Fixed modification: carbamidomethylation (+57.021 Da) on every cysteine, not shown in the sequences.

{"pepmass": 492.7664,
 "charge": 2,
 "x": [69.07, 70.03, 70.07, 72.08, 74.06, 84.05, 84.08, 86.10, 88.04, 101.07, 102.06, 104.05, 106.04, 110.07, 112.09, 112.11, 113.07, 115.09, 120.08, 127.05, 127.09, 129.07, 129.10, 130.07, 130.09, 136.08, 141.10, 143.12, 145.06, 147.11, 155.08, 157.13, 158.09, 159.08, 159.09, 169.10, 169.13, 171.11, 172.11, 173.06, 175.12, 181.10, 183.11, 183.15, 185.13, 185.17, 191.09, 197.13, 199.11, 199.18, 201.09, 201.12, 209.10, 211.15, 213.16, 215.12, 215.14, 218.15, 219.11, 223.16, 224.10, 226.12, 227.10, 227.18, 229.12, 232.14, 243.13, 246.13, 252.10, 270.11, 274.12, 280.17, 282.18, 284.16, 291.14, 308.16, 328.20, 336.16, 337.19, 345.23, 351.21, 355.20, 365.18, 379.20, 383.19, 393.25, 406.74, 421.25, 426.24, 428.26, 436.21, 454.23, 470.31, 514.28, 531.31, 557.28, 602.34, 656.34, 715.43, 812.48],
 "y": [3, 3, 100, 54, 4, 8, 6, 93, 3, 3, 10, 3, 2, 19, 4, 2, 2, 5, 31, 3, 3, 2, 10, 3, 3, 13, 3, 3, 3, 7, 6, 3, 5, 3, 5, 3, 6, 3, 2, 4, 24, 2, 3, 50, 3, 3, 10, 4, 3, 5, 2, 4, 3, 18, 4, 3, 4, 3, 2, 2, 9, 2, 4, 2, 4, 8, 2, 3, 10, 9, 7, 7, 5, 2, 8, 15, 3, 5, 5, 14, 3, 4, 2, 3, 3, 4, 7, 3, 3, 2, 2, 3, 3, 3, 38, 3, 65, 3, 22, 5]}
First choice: N[Deamidated]GPLAWLGR (0.98)
Calculated mass: 983.5189 Da
Error: -0.6 ppm
Cleavages seen: 7 of 8
From protein: Esterase (SRIMR7_14750, A0ABY3Z4L6)
Residues: 33-41
Observed mass: 983.518 Da
Residues the ladder does not order: N1-G2
Labelled peaks:
immonium P: 70.07
immonium L/I: 86.10
y5: 602.34
int PL-CO: 183.15
y4: 531.31
y1: 175.12
y6: 715.43
int PL: 211.15
y3: 345.23
b3-H2O: 252.10
b3: 270.11
y2: 232.14
y7++: 406.74
int GP: 155.08
y7: 812.48
int PLA: 282.18
immonium W: 159.09
y1-NH3: 158.09
a4: 355.20
b2: 173.06
immonium R-NH3: 112.09
a2: 145.06
int LA-CO: 157.13
int LG: 171.11
a5: 426.24
int GP-CO: 127.09
y3-NH3: 328.20
int LG-CO: 143.12
b4: 383.19
y4-NH3: 514.28
y2-NH3: 215.12
b5: 454.23
int LA: 185.13
a1: 88.04
b4-H2O: 365.18

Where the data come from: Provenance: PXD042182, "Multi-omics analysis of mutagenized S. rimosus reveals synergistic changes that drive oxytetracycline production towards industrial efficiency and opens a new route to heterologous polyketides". The analysed material came from Streptomyces rimosus subsp. rimosus. Digested with trypsin. Measured on Q Exactive HF. Note that fragments of known charge are reported as if singly charged.